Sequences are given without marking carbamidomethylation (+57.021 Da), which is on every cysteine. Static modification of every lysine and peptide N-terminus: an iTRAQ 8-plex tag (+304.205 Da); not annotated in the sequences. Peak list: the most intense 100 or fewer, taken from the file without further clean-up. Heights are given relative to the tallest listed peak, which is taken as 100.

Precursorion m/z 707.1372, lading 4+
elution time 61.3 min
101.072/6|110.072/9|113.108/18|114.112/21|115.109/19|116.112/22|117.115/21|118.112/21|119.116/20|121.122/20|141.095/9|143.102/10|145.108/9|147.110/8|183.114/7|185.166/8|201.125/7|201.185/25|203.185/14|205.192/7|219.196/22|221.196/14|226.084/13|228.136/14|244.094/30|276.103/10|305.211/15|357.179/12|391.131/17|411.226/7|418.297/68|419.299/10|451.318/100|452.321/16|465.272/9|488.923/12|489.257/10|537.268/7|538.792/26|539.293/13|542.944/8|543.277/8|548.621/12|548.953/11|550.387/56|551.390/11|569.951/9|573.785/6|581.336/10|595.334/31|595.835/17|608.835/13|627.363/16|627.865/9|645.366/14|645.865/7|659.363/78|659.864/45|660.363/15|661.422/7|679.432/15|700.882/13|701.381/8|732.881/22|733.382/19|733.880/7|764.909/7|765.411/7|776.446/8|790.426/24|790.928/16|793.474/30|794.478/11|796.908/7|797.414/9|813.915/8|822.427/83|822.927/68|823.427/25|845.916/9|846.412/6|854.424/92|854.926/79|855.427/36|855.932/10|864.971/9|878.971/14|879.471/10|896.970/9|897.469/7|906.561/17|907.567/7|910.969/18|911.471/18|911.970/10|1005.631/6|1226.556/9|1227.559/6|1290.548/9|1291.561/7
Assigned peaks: 101.072 (imm(Q)), 113.108 (reporter ion), 114.112 (reporter ion), 115.109 (reporter ion), 116.112 (reporter ion), 117.115 (reporter ion), 118.112 (reporter ion), 119.116 (reporter ion), 121.122 (reporter ion), 228.136 (LN internal), 244.094 (QD internal), 276.103 (QM(ox) internal), 305.211 (intact tag), 357.179 (QDI internal), 391.131 (M(ox)QD internal), 418.297 (b1), 419.299 (b1 isotope), 451.318 (y1), 452.321 (y1 isotope), 465.272 (b5++), 538.792 (b6++), 539.293 (b6++ isotope), 550.387 (y2), 551.390 (y2 isotope), 595.334 (b7++), 595.835 (b7++ isotope), 659.363 (b8++), 659.864 (b8++ isotope), 660.363 (b8++ 2nd isotope), 661.422 (y3-H2O), 679.432 (y3), 732.881 (b9++), 733.382 (b9++ isotope), 733.880 (b9++ 2nd isotope), 776.446 (y4-NH3), 793.474 (y4), 794.478 (y4 isotope), 796.908 (b10++), 797.414 (b10++ isotope), 845.916 (b11-NH3++), 846.412 (b11-NH3++ isotope), 854.424 (b11++), 854.926 (b11++ isotope), 855.427 (b11++ 2nd isotope), 855.932 (b11++ 3rd isotope), 906.561 (y5), 907.567 (y5 isotope), 910.969 (b12++), 911.471 (b12++ isotope), 911.970 (b12++ 2nd isotope), 1005.631 (y6)
Ranked matches:
- IPREEM(ox)LQM(ox)QDIVLNEVK - 0.99
Mods: oxidation on M6 and oxidation on M9
Chemical formula: C108[13C]14H209N31[15N]2O38S2
Mass error: -3.2 ppm
Share of listed intensity explained: 65%
Bonds covered: 14 of 17
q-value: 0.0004
Observed mass: 2824.520 Da

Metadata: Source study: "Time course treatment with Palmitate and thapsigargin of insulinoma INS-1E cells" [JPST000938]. Derived from Rattus rattus. Sample conditions: material: INS-1E insulinoma cells; strain: INS-1E. The proteins underwent trypsin digestion. Fragmentation was carried out by HCD, with LTQ Orbitrap Velos as the instrument.